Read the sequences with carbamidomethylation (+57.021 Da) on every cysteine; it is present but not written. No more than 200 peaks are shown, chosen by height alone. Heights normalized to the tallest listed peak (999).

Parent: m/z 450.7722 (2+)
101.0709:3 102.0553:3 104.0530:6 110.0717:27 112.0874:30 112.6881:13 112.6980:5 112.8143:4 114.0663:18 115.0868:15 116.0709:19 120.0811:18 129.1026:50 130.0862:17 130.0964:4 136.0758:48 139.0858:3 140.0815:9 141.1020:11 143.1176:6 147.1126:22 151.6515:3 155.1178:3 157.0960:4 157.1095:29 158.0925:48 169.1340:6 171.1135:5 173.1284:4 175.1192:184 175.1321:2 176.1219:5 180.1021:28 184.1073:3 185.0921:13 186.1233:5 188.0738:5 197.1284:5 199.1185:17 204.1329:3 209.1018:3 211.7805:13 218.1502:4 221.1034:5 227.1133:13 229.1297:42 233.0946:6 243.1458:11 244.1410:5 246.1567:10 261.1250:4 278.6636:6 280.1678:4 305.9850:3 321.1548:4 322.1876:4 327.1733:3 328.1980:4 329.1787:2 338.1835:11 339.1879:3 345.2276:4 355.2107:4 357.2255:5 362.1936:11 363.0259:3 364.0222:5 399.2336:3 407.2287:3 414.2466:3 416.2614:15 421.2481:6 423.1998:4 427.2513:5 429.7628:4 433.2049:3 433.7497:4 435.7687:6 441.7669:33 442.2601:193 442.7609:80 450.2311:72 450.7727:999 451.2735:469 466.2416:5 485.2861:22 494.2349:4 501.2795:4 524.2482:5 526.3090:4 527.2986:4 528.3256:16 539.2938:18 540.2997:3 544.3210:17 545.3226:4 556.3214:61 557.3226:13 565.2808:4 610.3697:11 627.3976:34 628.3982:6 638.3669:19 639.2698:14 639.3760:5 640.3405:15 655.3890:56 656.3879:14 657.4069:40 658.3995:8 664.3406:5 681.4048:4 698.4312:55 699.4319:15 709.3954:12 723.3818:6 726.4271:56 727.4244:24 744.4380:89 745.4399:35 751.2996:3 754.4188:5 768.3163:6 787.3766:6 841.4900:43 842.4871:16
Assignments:
101.0709,immonium Q
112.0874,immonium R-NH3
143.1176,int AV-CO
157.1095,y1-H2O
158.0925,y1-NH3
171.1135,int AV
175.1192,y1
176.1219,y1 isotope
227.1133,b2-NH3
229.1297,y2-NH3
243.1458,b4^2+
244.1410,b2
246.1567,y2
278.6636,b5^2+
328.1980,b6^2+
345.2276,y3
357.2255,b3
399.2336,y4-NH3
416.2614,y4
441.7669,precursor-H2O^2+
442.2601,precursor-NH3^2+
442.7609,precursor-NH3^2+ isotope
450.7727,precursor^2+
451.2735,precursor^2+ isotope
485.2861,b4
527.2986,y5-NH3
528.3256,a5
539.2938,b5-NH3
540.2997,b5-NH3 isotope
544.3210,y5
545.3226,y5 isotope
556.3214,b5
557.3226,b5 isotope
627.3976,a6
628.3982,a6 isotope
638.3669,b6-NH3
639.3760,b6-NH3 isotope
655.3890,b6
656.3879,b6 isotope
657.4069,y6
698.4312,a7
699.4319,a7 isotope
709.3954,b7-NH3
726.4271,b7
727.4244,b7 isotope
744.4380,y7
745.4399,y7 isotope
Likeliest peptide: RSIQAVAR [almost certain]
Modifications: none; Formula: C37H69N15O11; Monoisotopic mass: 899.5301 Da; Precursor error: -0.3 ppm; Matched intensity: 79%; Bonds covered: 7 of 7; Protein match: Bifunctional carbon monoxide dehydrogenase/acetyl-CoA synthase,nickel-inserting subunit (CD630_07240, Q189S2); Position in protein: 164-171; Precursor neutral mass: 899.530 Da

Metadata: This one is from Clostridioides difficile 630. The sample: strain: 630; material: spores; extract: total spore proteins, urea 8 M. Protease: trypsin. Data were collected with HCD fragmentation on Q Exactive HF.